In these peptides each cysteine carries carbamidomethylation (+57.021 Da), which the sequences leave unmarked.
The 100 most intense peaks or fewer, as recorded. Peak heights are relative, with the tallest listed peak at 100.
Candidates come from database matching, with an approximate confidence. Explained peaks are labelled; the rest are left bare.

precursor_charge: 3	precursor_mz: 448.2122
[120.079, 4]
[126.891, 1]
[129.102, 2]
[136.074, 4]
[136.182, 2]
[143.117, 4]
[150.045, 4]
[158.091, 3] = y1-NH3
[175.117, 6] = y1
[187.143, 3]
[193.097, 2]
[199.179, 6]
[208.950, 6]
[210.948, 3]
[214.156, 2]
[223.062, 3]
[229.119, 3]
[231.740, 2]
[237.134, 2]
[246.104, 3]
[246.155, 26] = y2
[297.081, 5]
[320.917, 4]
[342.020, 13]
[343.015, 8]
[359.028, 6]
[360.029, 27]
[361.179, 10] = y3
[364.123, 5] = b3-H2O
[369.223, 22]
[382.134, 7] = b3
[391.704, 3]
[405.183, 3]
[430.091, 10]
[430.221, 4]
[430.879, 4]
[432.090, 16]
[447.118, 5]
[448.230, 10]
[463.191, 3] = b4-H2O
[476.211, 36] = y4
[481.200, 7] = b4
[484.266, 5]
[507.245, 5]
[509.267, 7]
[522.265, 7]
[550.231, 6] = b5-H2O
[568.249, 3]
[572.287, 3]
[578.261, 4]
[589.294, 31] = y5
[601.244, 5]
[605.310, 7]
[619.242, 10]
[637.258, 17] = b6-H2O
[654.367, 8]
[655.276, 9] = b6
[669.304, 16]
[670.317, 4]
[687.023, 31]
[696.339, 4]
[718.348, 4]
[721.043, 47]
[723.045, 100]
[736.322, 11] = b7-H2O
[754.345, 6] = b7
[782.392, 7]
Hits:
  EDHVSSVLDDAR - 99%
Modifications: none; Chemical formula: C54H87N17O23; Matched intensity: 28%; Bonds covered: 8 of 11; Organism: Drosophila melanogaster; Precursor neutral mass: 1341.615 Da; Order not shown by the fragments: E1-H3

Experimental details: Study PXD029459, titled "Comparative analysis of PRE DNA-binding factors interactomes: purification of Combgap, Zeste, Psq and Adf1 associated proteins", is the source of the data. Source organism: Drosophila melanogaster. Sample conditions: strain: S2 cells; material: nuclear extract; extract: immunoprecipitation eluate. The proteins underwent trypsin digestion. Instrument used: Orbitrap Fusion Lumos.